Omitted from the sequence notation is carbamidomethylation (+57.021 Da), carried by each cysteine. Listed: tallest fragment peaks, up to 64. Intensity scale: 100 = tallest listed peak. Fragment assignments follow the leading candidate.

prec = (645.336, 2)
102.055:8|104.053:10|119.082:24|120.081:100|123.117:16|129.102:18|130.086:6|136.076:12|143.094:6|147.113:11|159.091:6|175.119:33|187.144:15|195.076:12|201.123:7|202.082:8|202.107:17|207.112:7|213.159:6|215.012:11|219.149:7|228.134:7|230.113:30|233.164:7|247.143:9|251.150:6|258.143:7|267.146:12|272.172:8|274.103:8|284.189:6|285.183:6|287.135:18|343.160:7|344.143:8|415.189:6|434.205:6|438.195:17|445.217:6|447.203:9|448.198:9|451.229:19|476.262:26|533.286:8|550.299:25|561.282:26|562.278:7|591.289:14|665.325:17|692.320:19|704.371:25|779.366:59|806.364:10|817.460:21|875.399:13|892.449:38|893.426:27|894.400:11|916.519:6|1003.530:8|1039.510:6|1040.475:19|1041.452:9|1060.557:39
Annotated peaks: 175.119 y1 | 272.172 y2 | 476.262 y4 | 591.289 y5 | 704.371 y6 | 817.460 y7 | 1003.530 y8 | 1060.557 y9 | 230.113 b2 | 287.135 b3 | 120.081 imm F | 159.091 imm W
What it could be:
1. TQGWLLDGFPR 99%
Modified residues: none | Chemical formula: C60H88N16O16 | Calculated mass: 1288.6564 Da | Protein match: Adenylate kinase (ADK, D7FQE8) | Position in protein: 197-207 | Observed mass: 1288.657 Da
Likely also present: RGM[Oxidation]SIMNSFINDVFER (3+, m/z 644.64): 448.198 b4 | 451.229 y3 | 550.299 y4 | 561.282 b5 | 665.325 y5 | 692.320 b6 | 779.366 y6 | 806.364 b7 | 892.449 y7

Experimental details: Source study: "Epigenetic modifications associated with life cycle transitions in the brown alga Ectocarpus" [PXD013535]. The sample material stems from Ectocarpus siliculosus. Digestion protease: trypsin. Tandem mass spectra were obtained on Q Exactive HF-X by means of HCD fragmentation.